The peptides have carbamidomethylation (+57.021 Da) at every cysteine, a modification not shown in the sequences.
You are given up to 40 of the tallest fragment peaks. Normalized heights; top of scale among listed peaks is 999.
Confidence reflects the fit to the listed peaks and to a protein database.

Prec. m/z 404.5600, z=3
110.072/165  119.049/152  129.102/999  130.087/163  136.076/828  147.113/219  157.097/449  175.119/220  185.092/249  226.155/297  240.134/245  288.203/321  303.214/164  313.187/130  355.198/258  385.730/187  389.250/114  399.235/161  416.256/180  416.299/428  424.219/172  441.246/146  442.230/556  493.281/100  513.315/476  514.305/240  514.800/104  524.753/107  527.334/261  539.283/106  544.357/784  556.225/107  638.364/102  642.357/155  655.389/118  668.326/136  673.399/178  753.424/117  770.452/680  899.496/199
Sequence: SPKEPEQLRK [high]
Modifications: none
Chemical formula: C52H90N16O17
Intensity explained: 65%
Bond coverage: 8 of 9
Observed mass: 1210.658 Da
Residues whose order the peaks leave open: S1-P2
Peak assignments: 129.102 (y1-H2O) | 130.087 (y1-NH3) | 147.113 (y1) | 157.097 (b3^2) | 185.092 (b2) | 226.155 (PK internal) | 303.214 (y2) | 313.187 (b3) | 355.198 (PKE internal) | 385.730 (y6^2) | 416.299 (y3) | 424.219 (b4-H2O) | 441.246 (y7-H2O^2) | 442.230 (b4) | 527.334 (y4-NH3) | 539.283 (b5) | 544.357 (y4) | 655.389 (y5-H2O) | 668.326 (b6) | 673.399 (y5) | 753.424 (y6-NH3) | 770.452 (y6) | 899.496 (y7)

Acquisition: Species sampled: Homo sapiens. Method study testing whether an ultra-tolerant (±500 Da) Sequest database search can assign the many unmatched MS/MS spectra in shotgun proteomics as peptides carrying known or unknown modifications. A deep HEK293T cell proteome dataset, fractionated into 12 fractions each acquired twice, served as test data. Sample details: strain: HEK293T; material: cells; method: Q Exactive, data-dependent MS/MS. The fragments were produced by HCD.